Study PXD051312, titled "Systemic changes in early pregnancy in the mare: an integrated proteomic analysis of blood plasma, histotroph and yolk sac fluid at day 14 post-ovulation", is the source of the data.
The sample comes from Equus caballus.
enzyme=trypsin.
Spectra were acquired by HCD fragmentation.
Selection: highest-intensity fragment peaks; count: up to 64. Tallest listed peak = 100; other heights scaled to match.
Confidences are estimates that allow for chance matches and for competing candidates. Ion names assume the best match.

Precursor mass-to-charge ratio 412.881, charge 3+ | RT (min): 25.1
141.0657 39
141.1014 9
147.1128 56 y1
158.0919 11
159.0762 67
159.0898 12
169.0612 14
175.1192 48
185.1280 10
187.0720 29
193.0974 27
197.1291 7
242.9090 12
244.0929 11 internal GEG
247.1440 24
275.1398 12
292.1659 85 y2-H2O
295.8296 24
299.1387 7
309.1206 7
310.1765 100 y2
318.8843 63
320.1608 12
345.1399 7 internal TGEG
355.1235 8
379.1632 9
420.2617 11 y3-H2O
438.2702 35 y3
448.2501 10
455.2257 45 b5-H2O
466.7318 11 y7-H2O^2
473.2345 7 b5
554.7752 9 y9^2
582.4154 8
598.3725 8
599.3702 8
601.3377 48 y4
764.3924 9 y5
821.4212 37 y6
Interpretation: KTGEGYYKYK (prob. 0.99)
PTMs: none
Bonds covered: 7 of 9
Observed mass: 1235.621 Da
Order taken from the database: T2-E4